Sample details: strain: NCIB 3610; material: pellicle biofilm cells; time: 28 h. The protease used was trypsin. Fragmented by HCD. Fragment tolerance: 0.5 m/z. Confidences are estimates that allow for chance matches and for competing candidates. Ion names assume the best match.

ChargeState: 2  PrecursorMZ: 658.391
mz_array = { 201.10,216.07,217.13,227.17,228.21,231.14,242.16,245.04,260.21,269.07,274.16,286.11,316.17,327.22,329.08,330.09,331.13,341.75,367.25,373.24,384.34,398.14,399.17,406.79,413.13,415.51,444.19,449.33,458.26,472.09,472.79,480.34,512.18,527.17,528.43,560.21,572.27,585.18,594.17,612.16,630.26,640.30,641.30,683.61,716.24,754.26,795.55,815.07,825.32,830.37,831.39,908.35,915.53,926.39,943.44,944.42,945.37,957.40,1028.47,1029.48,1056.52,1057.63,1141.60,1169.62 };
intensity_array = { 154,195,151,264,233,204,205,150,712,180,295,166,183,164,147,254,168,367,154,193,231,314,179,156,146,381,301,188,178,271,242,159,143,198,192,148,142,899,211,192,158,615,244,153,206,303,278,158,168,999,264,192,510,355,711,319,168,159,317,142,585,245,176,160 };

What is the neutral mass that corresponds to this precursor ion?
1314.767 Da, which is the difference m/z − 1.00728 multiplied by 2.

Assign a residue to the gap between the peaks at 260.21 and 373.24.
Taking the difference yields 113.03, in agreement with leucine or isoleucine (L/I), residue mass 113.08.

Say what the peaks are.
{"242.16": "y2-18", "260.21": "y2", "269.07": "b2-17", "286.11": "b2", "373.24": "y3", "449.33": "b3", "585.18": "b5-18 or b10^2", "716.24": "b6", "830.37": "b7", "831.39": "b7 M+1", "943.44": "b8", "944.42": "b8 M+1", "1056.52": "b9", "1057.63": "b9 M+1", "1169.62": "b10"}

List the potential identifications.
1. ERYPGLNIILK	good
2. KLMQDQAKLLK	speculative
Different peptides fit this precursor.

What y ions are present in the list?
y2 and y3.

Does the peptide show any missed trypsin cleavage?
1 (after R2).

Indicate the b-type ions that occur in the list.
b2, b3, b6, b7, b8, b9 and b10.

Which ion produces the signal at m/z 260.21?
You are looking at y2 at m/z 260.21, which corresponds to the last 2 residues (LK), charge 1+.